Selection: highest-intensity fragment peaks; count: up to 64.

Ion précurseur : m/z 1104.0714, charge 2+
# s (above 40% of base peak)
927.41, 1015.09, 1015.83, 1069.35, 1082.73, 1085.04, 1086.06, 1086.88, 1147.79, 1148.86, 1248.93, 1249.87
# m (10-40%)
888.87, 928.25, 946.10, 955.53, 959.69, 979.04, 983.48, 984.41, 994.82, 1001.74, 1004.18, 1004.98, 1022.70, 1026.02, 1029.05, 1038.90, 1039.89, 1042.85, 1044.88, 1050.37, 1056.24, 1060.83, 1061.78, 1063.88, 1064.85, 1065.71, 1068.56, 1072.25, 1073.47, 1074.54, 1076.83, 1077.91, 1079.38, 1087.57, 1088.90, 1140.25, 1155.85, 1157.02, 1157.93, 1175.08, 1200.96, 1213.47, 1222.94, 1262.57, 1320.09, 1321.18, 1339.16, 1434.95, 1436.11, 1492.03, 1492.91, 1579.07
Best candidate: no reliable match
Observed mass: 2206.128 Da

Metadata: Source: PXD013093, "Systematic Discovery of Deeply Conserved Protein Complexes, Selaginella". Organism of origin: Selaginella moellendorffii. Conditions of this sample: run type: fraction series; material: green tissue; extract: native protein extract, size exclusion chromatography; fraction: SEC fraction 05. The digesting enzyme was trypsin. Instrument | Orbitrap Fusion Lumos. Fragments were measured at unit resolution, so match them within 0.5 m/z.